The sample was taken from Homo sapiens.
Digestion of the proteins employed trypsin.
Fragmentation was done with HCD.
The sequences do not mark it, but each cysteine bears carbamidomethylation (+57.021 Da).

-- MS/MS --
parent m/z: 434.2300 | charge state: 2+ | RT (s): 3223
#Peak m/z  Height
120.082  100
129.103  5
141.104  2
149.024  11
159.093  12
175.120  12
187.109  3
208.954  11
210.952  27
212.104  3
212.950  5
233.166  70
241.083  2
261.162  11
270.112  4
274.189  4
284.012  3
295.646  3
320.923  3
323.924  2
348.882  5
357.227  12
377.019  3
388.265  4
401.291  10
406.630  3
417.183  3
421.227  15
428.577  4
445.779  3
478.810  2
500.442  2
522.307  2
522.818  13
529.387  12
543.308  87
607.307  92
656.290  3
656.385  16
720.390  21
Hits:
  FLWM[+15.9949]VR 0.90
Modified residues: oxidation on M4; Formula: C42H62N10O8S; Error: -2.1 ppm; Intensity explained: 72%; Cleavages seen: 5 of 5; Order not fixed by the main ion series: none
Peak labels: {"120.082": "F immonium", "159.093": "W immonium", "175.120": "y1", "233.166": "a2", "261.162": "b2", "274.189": "y2", "295.646": "y4-17(2+)", "357.227": "y3-64", "421.227": "y3", "543.308": "y4-64", "607.307": "y4", "720.390": "y5"}